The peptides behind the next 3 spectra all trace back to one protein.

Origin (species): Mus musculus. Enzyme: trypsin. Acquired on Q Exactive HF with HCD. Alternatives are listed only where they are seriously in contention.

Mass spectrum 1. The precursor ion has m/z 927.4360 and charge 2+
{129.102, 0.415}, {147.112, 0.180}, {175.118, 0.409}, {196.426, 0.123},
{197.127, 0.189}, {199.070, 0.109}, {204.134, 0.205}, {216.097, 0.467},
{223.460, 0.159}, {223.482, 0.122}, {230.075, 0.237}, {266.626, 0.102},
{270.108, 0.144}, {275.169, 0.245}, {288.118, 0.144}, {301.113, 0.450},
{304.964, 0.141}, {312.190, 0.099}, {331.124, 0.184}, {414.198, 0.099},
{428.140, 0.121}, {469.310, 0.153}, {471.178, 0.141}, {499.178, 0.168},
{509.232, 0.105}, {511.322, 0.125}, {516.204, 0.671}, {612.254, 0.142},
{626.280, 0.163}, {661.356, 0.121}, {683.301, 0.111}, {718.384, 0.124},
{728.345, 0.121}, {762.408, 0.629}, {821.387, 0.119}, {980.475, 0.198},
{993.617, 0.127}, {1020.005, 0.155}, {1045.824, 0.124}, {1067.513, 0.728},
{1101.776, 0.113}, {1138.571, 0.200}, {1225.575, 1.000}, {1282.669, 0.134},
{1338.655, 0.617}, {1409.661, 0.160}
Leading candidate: SQDNALSASSETSSTLAGK [0.99]
Peak assignments: [(129.102, "y1-18"), (147.112, "y1"), (199.070, "b2-17"), (204.134, "y2"), (216.097, "b2"), (230.075, "int(DN)"), (275.169, "y3"), (301.113, "int(DNA)"), (331.124, "b3"), (414.198, "int(DNAL)"), (428.140, "b4-17"), (499.178, "b5-17"), (516.204, "b5"), (612.254, "b6-17"), (980.475, "y10"), (1067.513, "y11"), (1138.571, "y12"), (1225.575, "y13"), (1338.655, "y14")]

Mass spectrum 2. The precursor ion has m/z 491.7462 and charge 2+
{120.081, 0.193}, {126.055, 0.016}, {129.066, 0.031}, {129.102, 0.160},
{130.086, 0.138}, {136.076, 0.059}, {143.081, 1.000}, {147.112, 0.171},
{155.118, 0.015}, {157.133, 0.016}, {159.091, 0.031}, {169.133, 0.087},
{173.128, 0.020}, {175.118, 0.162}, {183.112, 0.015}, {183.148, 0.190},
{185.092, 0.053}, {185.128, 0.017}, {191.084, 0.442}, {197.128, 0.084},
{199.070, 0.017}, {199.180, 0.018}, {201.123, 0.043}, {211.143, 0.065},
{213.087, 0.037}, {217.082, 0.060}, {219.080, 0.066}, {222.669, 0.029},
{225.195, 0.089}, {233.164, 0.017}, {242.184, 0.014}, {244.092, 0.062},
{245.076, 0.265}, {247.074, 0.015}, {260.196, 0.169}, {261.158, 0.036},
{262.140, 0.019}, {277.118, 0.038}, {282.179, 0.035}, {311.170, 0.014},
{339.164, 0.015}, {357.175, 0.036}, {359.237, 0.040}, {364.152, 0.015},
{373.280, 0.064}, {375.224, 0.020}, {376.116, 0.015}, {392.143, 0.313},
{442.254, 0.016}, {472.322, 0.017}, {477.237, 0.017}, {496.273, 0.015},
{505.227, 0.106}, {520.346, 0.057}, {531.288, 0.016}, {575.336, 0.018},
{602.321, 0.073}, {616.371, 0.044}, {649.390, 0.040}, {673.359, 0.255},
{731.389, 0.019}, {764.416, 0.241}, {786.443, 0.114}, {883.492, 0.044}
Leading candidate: SMDEFLLK [0.99]
Peak assignments: [(120.081, "Imm-F"), (129.102, "y1-18"), (130.086, "y1-17"), (147.112, "y1"), (191.084, "a2"), (219.080, "b2"), (242.184, "y2-18"), (260.196, "y2"), (373.280, "y3"), (376.116, "int(MDE)"), (392.143, "int(DEF)"), (505.227, "int(DEFL)"), (520.346, "y4"), (649.390, "y5"), (764.416, "y6")]

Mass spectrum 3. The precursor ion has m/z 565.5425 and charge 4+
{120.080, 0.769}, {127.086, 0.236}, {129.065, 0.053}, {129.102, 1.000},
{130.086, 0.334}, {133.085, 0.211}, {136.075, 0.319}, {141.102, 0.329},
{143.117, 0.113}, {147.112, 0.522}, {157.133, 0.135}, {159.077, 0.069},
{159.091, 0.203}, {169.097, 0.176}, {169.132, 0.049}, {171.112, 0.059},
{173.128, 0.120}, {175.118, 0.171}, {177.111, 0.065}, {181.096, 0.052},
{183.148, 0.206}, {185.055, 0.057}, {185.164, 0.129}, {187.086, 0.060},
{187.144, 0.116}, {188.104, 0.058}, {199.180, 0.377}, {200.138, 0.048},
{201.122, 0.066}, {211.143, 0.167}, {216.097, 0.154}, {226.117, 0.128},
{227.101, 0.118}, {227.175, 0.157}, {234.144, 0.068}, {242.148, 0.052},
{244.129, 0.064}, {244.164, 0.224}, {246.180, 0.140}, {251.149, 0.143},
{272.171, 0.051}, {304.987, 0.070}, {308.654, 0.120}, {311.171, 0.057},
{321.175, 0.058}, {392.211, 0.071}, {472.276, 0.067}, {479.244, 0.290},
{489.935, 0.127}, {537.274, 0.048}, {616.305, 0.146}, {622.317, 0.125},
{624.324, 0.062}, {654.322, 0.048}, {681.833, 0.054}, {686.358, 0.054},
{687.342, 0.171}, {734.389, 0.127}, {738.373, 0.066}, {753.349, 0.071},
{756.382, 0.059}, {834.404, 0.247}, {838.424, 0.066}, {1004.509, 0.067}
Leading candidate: LPASNTSLLDKDGIFAHSASSK [0.99]
Peak assignments: [(120.080, "Imm-F"), (129.102, "y1-18"), (130.086, "y1-17"), (147.112, "y1"), (183.148, "a2"), (211.143, "b2"), (234.144, "y2"), (308.654, "y6(2+)"), (321.175, "y3"), (392.211, "y4"), (479.244, "y5"), (537.274, "y21(4+)"), (616.305, "y6"), (624.324, "y12(2+)"), (681.833, "y13(2+)"), (687.342, "y7"), (738.373, "y14(2+)"), (834.404, "y8"), (838.424, "y16(2+)"), (1004.509, "y10")]

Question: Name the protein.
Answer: Unconventional myosin-IXa (Myo9a, Q8C170).